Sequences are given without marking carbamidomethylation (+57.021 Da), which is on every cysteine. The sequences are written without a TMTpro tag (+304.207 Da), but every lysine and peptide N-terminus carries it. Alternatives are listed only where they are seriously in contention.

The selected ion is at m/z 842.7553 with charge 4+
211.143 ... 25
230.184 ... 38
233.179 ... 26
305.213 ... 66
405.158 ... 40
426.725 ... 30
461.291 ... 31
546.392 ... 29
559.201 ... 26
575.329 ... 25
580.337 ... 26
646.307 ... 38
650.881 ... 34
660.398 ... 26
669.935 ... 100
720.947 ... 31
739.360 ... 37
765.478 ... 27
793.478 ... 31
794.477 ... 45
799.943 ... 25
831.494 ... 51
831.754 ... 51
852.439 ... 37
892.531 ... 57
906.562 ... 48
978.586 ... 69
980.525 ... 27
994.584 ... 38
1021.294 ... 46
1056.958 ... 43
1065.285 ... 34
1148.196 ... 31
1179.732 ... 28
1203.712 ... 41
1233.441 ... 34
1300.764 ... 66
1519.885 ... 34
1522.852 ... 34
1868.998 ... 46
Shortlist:
1. FLEVIKPFCVILPEIQKPER: 0.90
Mods: only the fixed ones | Molecular formula: C140[13C]21H262N30[15N]6O38S | Calculated mass: 3366.9923 Da | Share of listed intensity explained: 29% | Backbone bonds with an ion: 5 of 19 | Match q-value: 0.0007 | Protein match: Protein transport protein Sec61 subunit alpha isoform 1 (SEC61A1, P61619) | Location: 5-24
Assignments: intact tag 305.21; internal PFC 405.16; y8(2+) 650.88; b6(2+) 669.94; a4 765.48; b4 793.48; b5 906.56; y7 1203.71; y8 1300.76

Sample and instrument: This one is from Homo sapiens. Sample conditions: run type: fraction series; material: spinal cord tissue; extract: high-pH reversed-phase peptide fraction; fraction: 56. Digest: trypsin. These are HCD spectra acquired on Orbitrap Astral.